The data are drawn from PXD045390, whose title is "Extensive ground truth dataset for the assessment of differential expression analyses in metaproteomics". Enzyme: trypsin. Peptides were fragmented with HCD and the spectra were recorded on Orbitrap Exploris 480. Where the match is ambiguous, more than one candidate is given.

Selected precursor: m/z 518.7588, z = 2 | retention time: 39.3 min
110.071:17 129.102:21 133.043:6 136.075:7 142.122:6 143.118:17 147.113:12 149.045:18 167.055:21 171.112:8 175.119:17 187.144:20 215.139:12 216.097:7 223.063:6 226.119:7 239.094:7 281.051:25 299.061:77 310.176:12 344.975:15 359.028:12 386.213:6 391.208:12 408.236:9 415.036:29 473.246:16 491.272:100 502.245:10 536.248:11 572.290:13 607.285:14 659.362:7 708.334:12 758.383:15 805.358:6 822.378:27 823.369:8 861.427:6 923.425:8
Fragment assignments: y1 = 175.119; a2 = 187.144; b2 = 215.139; y4 = 536.248; y5 = 607.285; y6 = 708.334; y7-CH4SO = 758.383; y7-NH3 = 805.358; y7 = 822.378; y8 = 923.425
Interpretation: LTNTADM[Oxidation]VR
Confidence: 99%
Formula: C41H73N13O16S; Calculated mass: 1035.5019 Da; Error: +1.1 ppm; Share of listed intensity explained: 22%; Residues whose order the peaks leave open: D6-V8